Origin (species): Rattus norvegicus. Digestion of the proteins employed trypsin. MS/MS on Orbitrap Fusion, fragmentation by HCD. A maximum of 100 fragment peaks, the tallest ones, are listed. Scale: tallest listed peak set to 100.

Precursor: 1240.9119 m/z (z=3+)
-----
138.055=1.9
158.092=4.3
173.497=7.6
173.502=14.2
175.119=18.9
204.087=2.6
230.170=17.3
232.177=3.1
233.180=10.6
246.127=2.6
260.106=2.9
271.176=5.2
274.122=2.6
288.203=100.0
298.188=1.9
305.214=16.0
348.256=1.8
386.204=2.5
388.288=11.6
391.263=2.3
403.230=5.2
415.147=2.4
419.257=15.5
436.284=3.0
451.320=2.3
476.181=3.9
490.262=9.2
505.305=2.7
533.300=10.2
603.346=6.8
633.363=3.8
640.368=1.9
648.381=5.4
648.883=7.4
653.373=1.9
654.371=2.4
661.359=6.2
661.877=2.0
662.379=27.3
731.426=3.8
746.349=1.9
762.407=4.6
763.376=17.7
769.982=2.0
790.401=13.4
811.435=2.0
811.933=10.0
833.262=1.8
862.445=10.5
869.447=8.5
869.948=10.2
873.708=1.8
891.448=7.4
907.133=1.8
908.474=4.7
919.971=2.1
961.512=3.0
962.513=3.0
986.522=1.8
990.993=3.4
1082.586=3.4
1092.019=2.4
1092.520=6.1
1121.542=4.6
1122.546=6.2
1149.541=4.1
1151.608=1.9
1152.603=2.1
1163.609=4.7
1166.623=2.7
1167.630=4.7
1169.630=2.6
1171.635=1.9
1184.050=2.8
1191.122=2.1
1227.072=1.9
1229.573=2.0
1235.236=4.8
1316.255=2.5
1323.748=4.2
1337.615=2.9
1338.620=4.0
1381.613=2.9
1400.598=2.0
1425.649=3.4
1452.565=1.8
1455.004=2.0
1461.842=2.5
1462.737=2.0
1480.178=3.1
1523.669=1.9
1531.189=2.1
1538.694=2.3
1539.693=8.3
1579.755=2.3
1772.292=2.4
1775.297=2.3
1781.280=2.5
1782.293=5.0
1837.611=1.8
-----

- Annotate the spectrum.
  y1+ +R 175.119
y2+ +L 288.203
y3+ +D 403.230
y4+ +S 490.262
y5+ +L 603.346
y6+ +C(cam) 763.376
y7+ +V 862.445
y8+ +V 961.512
y9+ +C(cam) 1121.542
y11+ +SE 1337.615
y13+ +NS 1538.694
b1+ +(tmtpro)-N 419.257
b2+ +N 533.300
b3+ +Q 661.359
b4+ +E 790.401
b5+ +T 891.448
b6+ +K(tmtpro) 1323.748
b6++ 662.379
b9++ +PSD 811.933
b10++ +D 869.447
b12++ +EN 990.993
b14++ +SD 1092.019
y1-NH3+ 158.092
y2-NH3+ 271.176
y3-NH3+ 386.204
y6-NH3+ 746.349
b6-H2O++ 653.373
b16-NH3++ 1184.050
b17-H2O++ 1227.072
a1+ 391.263
a2+ 505.305
a3+ 633.363
a4+ 762.407
p-NH3+++ 1235.236
C(cam)L-CO internal 246.127
C(cam)V internal 260.106
C(cam)L internal 274.122
PSDD internal 415.147
SEC(cam)V internal 476.181
tag ion 305.214
b10++ 13C 869.948
y8+ 13C 962.513
b14++ 13C 1092.520
y9+ 13C 1122.546
y11+ 13C 1338.620

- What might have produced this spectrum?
  (tmtpro)-NNQETK(tmtpro)PSDDENSDNSSEC(cam)VVC(cam)LSDLR
Posterior probability: 0.99

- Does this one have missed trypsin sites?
  No missed cleavages.